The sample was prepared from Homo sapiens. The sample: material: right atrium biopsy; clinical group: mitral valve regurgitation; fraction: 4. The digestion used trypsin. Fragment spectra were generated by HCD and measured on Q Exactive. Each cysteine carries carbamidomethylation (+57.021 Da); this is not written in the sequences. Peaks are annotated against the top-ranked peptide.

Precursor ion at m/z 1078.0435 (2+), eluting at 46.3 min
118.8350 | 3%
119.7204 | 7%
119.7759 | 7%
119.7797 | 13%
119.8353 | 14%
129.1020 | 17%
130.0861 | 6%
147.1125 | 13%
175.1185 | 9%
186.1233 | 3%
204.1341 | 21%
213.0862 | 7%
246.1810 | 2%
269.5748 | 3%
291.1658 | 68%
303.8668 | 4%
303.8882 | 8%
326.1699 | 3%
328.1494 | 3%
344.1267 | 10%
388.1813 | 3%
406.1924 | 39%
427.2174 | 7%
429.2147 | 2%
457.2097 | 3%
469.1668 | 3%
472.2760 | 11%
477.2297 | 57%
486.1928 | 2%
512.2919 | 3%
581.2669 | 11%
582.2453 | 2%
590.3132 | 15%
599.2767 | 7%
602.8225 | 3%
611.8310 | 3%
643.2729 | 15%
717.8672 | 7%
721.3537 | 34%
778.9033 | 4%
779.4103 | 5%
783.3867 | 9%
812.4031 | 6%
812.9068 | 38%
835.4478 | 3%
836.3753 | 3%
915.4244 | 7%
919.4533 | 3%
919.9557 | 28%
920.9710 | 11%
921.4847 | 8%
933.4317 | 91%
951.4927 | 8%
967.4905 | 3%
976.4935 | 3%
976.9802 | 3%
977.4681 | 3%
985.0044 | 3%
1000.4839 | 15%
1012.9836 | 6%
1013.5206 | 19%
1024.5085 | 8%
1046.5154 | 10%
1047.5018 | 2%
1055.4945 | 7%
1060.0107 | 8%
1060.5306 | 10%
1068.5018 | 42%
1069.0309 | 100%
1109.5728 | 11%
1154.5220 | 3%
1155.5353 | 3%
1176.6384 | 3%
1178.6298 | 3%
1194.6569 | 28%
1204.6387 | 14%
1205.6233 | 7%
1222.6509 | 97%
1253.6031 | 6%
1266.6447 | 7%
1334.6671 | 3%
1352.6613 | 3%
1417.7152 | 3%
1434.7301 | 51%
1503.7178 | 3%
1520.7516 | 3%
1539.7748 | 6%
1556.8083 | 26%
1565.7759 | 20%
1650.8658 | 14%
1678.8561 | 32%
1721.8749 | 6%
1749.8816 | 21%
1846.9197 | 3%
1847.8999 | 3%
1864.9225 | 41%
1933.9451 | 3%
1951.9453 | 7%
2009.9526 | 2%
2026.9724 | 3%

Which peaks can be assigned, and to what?
y1 at 147.1125, y2 at 204.1341, y3 at 291.1658, y4 at 406.1924, y5 at 477.2297, y6 at 590.3132, y7 at 721.3537, y8 at 836.3753, y9 at 933.4317, y10 at 1046.5154, y15 at 1556.8083, y15^2+ at 778.9033, y16^2+ at 835.4478, y19^2+ at 985.0044, y20^2+ at 1013.5206, b5 at 486.1928, b6 at 599.2767, b9 at 951.4927, b11 at 1109.5728, b12 at 1222.6509, b12^2+ at 611.8310, b14 at 1434.7301, b14^2+ at 717.8672, b15 at 1565.7759, b15^2+ at 783.3867, b16 at 1678.8561, b17 at 1749.8816, b18 at 1864.9225, b19 at 1951.9453, y1-H2O at 129.1020, y1-NH3 at 130.0861, y2-H2O at 186.1233, y4-H2O at 388.1813, y9-H2O at 915.4244, y15-NH3 at 1539.7748, b5-NH3 at 469.1668, b6-H2O at 581.2669, b6-NH3 at 582.2453, b12-H2O at 1204.6387, b12-NH3 at 1205.6233, b12-H2O^2+ at 602.8225, b14-NH3 at 1417.7152, b18-H2O at 1846.9197, b18-NH3 at 1847.8999, b19-H2O at 1933.9451, a12 at 1194.6569, a16 at 1650.8658, parent-H2O^2+ at 1069.0309, internal PD at 213.0862, internal IPD at 326.1699, internal PDM at 344.1267, internal TIPD at 427.2174, internal IPDM at 457.2097, internal PDMIAD at 643.2729, y15^2+ 13C at 779.4103

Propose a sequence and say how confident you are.
EGQGNLPVRGTIPDMIADSGK
Reliability: 0.99